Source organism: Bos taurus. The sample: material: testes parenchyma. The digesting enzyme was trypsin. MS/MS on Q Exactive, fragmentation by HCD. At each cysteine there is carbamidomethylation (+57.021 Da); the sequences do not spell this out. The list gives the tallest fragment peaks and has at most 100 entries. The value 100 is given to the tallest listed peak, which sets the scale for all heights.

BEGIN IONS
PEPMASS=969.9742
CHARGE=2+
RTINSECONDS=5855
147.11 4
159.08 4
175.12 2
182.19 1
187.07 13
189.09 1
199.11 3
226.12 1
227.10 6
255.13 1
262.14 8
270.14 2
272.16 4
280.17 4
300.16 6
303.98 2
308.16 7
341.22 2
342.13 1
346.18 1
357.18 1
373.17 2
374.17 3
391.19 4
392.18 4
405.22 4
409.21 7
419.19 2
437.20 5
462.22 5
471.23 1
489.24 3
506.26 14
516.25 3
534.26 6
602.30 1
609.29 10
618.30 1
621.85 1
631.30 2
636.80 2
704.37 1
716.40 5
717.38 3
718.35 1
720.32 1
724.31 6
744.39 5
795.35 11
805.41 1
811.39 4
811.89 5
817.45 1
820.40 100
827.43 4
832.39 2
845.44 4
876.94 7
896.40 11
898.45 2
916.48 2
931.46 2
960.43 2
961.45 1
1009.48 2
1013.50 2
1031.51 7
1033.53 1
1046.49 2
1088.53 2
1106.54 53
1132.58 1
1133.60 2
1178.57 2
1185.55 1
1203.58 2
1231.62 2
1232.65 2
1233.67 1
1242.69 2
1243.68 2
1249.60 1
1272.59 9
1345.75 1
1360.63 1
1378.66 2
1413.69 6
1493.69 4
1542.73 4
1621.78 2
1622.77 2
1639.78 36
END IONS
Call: DAIPEN[-17.0265]LPPLTADFAEDK
Conf.: more likely than not, 75%
Not ruled out: none found
Neutral mass: 1937.934 Da
Fragment ions: [(147.11, "y1"), (159.08, "a2"), (187.07, "b2"), (199.11, "internal PE-CO"), (227.10, "internal PE"), (262.14, "y2"), (272.16, "a3"), (300.16, "b3"), (308.16, "internal N[-17.0265]LP"), (373.17, "y3-H2O"), (405.22, "internal N[-17.0265]LPP"), (437.20, "internal IPEN[-17.0265]"), (462.22, "y4"), (534.26, "internal PEN[-17.0265]LP"), (602.30, "y11++"), (609.29, "y5"), (724.31, "y6"), (795.35, "y7"), (811.39, "y15-H2O++"), (811.89, "y15-NH3++"), (820.40, "y15++"), (876.94, "y16++"), (896.40, "y8"), (961.45, "p-NH3++"), (1009.48, "y9"), (1088.53, "y10-H2O"), (1106.54, "y10"), (1203.58, "y11"), (1413.69, "y13"), (1542.73, "y14"), (1621.78, "y15-H2O"), (1622.77, "y15-NH3"), (1639.78, "y15")]